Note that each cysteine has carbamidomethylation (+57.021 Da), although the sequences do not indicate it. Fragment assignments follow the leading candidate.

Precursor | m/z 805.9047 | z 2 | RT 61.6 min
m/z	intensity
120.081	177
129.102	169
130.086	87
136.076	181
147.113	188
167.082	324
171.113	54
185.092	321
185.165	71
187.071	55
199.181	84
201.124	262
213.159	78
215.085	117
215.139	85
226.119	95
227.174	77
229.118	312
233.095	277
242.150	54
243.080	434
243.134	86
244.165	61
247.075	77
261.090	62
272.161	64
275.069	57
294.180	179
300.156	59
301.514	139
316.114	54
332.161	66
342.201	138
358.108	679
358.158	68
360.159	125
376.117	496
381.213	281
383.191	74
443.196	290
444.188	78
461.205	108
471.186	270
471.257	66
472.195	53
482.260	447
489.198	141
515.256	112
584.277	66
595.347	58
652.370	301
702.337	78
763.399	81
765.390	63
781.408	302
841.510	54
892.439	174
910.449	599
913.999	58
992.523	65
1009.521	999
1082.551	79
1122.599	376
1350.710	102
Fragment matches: 1009.521: y9, 358.108: b3-H2O, 910.449: y8, 376.117: b3, 482.260: y4, 243.080: b2-H2O, 1122.599: y10, 229.118: int. DL, 781.408: y7, 652.370: y6, 381.213: y3, 233.095: a2, 471.186: b4-H2O, 201.124: int. DL-CO, 147.113: y1, 294.180: y2, 120.081: F immonium, 892.439: y8-H2O, 129.102: y1-H2O, 489.198: b4, 342.201: int. DLL, 360.159: int. MDL, 461.205: a4, 1350.710: y12, 130.086: y1-NH3, 215.139: int. IT, 199.181: int. LL-CO, 763.399: y7-H2O, 213.159: int. LV, 227.174: int. LL, 247.075: int. MD, 185.165: int. LV-CO, 358.158: int. VEE, 584.277: b5-H2O, 272.161: int. GIT, 261.090: b2, 300.156: int. EGI, 595.347: y5, 187.071: int. EG, 171.113: int. GI, 316.114: int. EEG
Suggested sequence: EMDLLVEEGITSFK (0.99)
Share of listed intensity explained: 77%
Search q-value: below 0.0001
Protein: Dihydropyrimidinase (hydA, A0ABY6IEL8)
Protein positions: 143-156
Precursor neutral mass: 1609.795 Da

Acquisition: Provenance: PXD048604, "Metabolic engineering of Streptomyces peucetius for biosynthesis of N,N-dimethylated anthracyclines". The sample derives from Streptomyces peucetius subsp. caesius. The digesting enzyme was trypsin. Acquisition: HCD on Q Exactive HF.